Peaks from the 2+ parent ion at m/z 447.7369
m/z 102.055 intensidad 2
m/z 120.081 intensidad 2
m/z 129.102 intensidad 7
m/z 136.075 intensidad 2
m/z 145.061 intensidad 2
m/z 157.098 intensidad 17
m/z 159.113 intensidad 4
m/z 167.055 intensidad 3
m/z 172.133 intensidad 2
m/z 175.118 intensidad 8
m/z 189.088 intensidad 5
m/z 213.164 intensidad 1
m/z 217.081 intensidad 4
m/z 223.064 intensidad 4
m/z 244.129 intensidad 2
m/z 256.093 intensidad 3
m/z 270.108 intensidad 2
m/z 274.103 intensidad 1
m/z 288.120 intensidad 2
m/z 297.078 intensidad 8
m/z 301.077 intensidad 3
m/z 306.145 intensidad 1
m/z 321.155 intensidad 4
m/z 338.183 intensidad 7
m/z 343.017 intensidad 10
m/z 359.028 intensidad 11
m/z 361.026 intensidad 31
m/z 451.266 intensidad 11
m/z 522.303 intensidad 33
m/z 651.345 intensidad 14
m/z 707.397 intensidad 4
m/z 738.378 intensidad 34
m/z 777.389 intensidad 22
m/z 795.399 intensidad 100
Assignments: y1 (175.118), y2 (338.183), y3 (451.266), y4 (522.303), y5 (651.345), y6 (738.378), y7 (795.399), b2 (157.098), b3 (244.129), y2-NH3 (321.155), y7-H2O (777.389), a2 (129.102), int. GS (145.061), int. SE-CO (189.088), int. SE (217.081), int. GSE-H2O (256.093), int. SEA-H2O (270.108), int. GSE (274.103), int. SEA (288.120), imm(E) (102.055), imm(Y) (136.075)
Best match: VGSEALYR
Probability correct: 0.99
Elemental formula: C39H63N11O13; Mass error: -1.6 ppm; Share of listed intensity explained: 77%; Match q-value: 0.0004; Observed mass: 893.459 Da; Cleavage: one end was not made by the enzyme; Order taken from the database: none

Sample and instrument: Proteins were digested with trypsin.